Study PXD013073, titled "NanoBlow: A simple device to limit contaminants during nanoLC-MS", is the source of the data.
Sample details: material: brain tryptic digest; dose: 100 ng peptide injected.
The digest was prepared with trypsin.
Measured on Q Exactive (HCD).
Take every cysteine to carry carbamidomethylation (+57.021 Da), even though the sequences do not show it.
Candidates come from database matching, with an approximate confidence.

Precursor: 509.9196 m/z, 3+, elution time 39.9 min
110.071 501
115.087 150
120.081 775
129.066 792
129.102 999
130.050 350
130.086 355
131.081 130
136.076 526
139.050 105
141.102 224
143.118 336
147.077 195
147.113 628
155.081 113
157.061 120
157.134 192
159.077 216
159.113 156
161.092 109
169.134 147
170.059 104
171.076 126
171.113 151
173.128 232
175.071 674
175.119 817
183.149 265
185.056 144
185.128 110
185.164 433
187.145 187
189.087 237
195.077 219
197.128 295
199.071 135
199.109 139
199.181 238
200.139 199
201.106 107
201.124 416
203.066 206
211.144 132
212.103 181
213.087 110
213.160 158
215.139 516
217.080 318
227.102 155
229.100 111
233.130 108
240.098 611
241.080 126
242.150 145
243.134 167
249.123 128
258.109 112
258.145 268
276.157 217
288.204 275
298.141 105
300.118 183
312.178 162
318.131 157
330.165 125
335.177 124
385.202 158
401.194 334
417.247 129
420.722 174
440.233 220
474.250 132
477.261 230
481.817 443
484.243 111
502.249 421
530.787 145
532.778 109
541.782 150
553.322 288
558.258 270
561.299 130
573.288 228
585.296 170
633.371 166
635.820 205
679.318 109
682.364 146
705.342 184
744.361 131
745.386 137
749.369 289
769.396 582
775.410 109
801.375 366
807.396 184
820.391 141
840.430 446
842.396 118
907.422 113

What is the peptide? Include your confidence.
EQTSELASELQHR
Assignment confidence: almost certain
Alternative assignments: none

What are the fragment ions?
- imm. H, 110.07
- y1, 175.12
- b2-H2O, 240.10
- b2-NH3, 241.08
- b2, 258.11
- internal TSE-H2O, 300.12
- y2, 312.18
- internal TSE, 318.13
- internal SEL, 330.17
- y6++, 385.20
- y7++, 420.72
- y3, 440.23
- y8++, 477.26
- y9-H2O++, 532.78
- y9++, 541.78
- y4, 553.32
- y10++, 585.30
- y11++, 635.82
- y5, 682.36
- y6, 769.40
- y7, 840.43